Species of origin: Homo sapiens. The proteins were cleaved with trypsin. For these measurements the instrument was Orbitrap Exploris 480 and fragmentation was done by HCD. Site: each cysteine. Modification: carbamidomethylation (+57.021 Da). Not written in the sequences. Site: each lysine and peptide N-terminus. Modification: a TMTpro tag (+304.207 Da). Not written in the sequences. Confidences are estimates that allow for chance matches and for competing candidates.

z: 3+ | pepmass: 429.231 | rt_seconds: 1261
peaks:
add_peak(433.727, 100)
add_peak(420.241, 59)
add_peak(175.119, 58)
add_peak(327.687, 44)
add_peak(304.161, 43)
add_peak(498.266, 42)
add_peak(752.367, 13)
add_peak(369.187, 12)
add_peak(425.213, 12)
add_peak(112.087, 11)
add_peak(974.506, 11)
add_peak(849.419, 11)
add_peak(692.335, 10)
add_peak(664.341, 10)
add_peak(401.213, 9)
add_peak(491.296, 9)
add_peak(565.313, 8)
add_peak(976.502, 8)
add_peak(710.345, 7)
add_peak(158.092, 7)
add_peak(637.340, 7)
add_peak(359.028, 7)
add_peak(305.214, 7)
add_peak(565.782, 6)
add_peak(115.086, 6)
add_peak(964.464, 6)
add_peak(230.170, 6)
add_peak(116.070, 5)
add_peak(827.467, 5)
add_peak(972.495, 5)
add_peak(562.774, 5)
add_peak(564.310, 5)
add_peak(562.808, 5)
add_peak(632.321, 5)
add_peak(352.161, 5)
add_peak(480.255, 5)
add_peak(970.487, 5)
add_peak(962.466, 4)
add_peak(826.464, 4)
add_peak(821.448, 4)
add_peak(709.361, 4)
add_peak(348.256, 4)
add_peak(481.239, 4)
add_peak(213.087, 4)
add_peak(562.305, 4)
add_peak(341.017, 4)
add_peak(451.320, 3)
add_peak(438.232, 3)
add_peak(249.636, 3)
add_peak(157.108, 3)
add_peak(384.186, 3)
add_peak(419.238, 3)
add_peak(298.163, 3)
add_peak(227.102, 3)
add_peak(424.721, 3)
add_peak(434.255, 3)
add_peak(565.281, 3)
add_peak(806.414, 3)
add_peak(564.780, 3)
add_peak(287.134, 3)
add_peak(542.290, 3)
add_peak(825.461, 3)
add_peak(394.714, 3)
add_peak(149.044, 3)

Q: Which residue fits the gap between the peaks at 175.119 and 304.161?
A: They sit 129.042 apart, and that matches glutamate (E) (residue mass 129.043).

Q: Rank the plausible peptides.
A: {"DPDRPPER": "very strong, 99%"}

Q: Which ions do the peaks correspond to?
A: 433.727 y7 2+ | 420.241 b1 | 175.119 y1 | 327.687 y5 2+ | 304.161 y2 | 498.266 y4 | 752.367 y6-NH3 | 369.187 int PDR | 425.213 y7-NH3 2+ | 112.087 immonium R-NH3 | 849.419 y7-NH3 | 692.335 int PDRPPE | 401.213 y3 | 158.092 y1-NH3 | 637.340 y5-NH3 | 305.214 tag ion | 632.321 b3 | 480.255 y4-H2O | 481.239 y4-NH3 | 213.087 int PD | 249.636 y4 2+ | 157.108 y1-H2O | 384.186 y3-NH3 | 227.102 int PE | 424.721 y7-H2O 2+ | 287.134 y2-NH3 | 394.714 b4 2+